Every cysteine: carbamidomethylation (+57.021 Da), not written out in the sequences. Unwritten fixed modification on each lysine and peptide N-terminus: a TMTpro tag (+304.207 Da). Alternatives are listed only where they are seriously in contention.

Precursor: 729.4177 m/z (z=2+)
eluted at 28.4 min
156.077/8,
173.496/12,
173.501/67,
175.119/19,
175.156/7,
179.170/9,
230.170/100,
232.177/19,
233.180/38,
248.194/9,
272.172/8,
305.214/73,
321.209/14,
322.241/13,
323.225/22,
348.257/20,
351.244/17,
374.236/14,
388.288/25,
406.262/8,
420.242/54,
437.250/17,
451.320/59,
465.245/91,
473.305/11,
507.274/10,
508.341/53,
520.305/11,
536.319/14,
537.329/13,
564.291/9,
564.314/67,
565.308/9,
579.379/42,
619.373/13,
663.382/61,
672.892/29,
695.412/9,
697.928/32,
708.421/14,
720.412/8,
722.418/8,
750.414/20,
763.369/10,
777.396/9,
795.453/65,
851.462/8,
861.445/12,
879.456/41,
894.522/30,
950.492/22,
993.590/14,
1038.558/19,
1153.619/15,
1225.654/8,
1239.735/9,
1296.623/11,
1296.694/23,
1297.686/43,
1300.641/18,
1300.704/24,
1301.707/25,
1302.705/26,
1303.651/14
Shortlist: {"CVVSEAGK": "99%"}
Elemental formula: C50[13C]14H110N12[15N]4O19S | Monoisotopic mass: 1456.8205 Da | Mass error: +0.2 ppm | Bonds covered: 7 of 7 | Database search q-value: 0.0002 | Precursor neutral mass: 1456.821 Da
Annotated peaks: intact tag at 305.214 | a1 at 437.250 | y1 at 451.320 | b1 at 465.245 | y2 at 508.341 | a2 at 536.319 | b2 at 564.314 | y3 at 579.379 | b3 at 663.382 | y4 at 708.421 | parent-18(2+) at 720.412 | a4 at 722.418 | b4 at 750.414 | y5 at 795.453 | a5 at 851.462 | b5-18 at 861.445 | b5 at 879.456 | y6 at 894.522 | b6 at 950.492 | y7 at 993.590

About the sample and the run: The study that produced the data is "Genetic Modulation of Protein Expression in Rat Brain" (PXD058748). The sample originates from Rattus norvegicus. The sample: material: whole brain. Digestion was done with trypsin. Fragment spectra were generated by HCD and measured on Orbitrap Fusion.